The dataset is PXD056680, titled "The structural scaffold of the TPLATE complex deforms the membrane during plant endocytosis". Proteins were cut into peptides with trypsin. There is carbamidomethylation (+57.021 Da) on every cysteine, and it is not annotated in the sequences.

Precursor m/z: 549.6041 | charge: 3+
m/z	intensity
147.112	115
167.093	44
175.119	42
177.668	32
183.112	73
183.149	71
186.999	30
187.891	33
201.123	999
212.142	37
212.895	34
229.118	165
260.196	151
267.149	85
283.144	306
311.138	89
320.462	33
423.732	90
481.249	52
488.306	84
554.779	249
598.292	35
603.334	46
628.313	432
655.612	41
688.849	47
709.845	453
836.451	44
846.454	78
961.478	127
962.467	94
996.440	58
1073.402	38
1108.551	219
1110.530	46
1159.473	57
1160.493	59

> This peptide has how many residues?
A total of 13 residues.

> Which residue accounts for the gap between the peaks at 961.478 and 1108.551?
The interval measures 147.073 and matches phenylalanine (F), residue mass 147.068.

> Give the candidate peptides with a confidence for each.
DLYFFDDKDVELK (0.99)

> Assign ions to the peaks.
201.123 a2, 709.845 y11 2+, 628.313 y10 2+, 283.144 internal YF-CO, 554.779 y9 2+, 1108.551 y9, 229.118 b2, 260.196 y2, 961.478 y8, 147.112 y1, 423.732 y7 2+, 311.138 internal YF, 488.306 y4, 846.454 y7, 481.249 y8 2+, 603.334 y5

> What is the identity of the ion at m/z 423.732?
What appears at m/z 423.732 is y7 2+, namely the last 7 residues (DKDVELK), charge 2+.

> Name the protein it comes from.
Transcription initiation factor TFIID subunit 6b (TAF6B, F4HVA6), residues 110 to 122; the same sequence is also encoded elsewhere (other genes: 2).